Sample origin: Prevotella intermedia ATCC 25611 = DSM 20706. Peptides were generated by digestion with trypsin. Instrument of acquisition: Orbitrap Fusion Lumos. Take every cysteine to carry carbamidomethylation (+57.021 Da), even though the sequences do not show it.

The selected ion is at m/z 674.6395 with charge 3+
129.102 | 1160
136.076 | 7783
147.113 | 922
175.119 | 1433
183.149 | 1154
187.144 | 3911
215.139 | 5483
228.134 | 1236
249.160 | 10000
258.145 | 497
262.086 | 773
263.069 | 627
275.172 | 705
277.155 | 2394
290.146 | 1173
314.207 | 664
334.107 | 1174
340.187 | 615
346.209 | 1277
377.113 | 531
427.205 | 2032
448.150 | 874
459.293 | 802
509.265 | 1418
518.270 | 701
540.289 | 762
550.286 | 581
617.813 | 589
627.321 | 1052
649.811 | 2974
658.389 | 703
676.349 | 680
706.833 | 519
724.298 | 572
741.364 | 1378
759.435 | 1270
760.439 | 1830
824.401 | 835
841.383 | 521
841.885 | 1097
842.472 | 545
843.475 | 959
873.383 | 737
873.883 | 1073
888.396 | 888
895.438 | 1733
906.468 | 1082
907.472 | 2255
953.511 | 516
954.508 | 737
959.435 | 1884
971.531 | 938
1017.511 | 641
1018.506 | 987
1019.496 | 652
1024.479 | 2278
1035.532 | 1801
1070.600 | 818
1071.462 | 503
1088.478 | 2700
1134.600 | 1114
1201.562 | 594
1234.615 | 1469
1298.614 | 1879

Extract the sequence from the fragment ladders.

Given a precursor m/z of 674.6395 and a charge of 3+, the neutral mass equals 2020.897 Da.

The y ions, taken from the C-terminus, build up from water plus a proton (19.018):
y1 175.119: +156.101 = R
y2 290.146: +115.027 = D
y3 427.205: +137.059 = H
y4 540.289: +113.084 = L/I
y5 627.321: +87.032 = S
y6 741.364: +114.043 = N
y7 888.396: +147.032 = M(+15.99)
y8 959.435: +71.039 = A
y9 1088.478: +129.043 = E
y10 1201.562: +113.084 = L/I
y11 1298.614: +97.052 = P
MH+ - last y ion: 723.29 = residues left unassigned

Take a proton (1.007) as the start and read the b series from the N-terminus:
b2 277.155: +276.148 = a gap consistent with L/I + Y
b ion 724.298: +447.143 = residues left unassigned

The steps fix [276.148 Da][447.143 Da]PLEAM[Oxidation]NSLHDR, where a mass stands for residues that they leave open. I and L are not distinguished.

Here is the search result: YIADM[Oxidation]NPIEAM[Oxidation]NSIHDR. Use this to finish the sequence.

276.148 = YI (calculated 276.147)
447.143 = ADM[Oxidation]N (calculated 447.142)
Its calculated mass is 2020.898 Da, and the precursor gives 2020.897.

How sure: 0.99
Peak labels: 136.08 [imm(Y)], 175.12 [y1], 249.16 [a2], 262.09 [M[Oxidation]N internal], 263.07 [DM[Oxidation] internal], 277.16 [b2], 290.15 [y2], 334.11 [ADM[Oxidation] internal], 340.19 [PIE internal], 377.11 [DM[Oxidation]N internal], 427.21 [y3], 448.15 [ADM[Oxidation]N internal], 540.29 [y4], 617.81 [y11-CH4SO^2+], 627.32 [y5], 649.81 [y11^2+], 706.83 [y12^2+], 724.30 [b6], 741.36 [y6], 824.40 [y7-CH4SO], 841.38 [y15-CH4SO^2+], 873.38 [y15^2+], 873.88 [y15^2+ isotope], 888.40 [y7], 895.44 [y8-CH4SO], 959.44 [y8], 1024.48 [y9-CH4SO], 1071.46 [y9-NH3], 1088.48 [y9], 1201.56 [y10], 1234.62 [y11-CH4SO], 1298.61 [y11]
Likely also present: TLVQM[Oxidation]TAQLAQK, charge 2, m/z 674.37; its peaks: 147.11 [y1], 215.14 [b2], 275.17 [y2], 314.21 [b3], 346.21 [y3], 459.29 [y4], 658.39 [y6], 759.44 [y7], 906.47 [y8]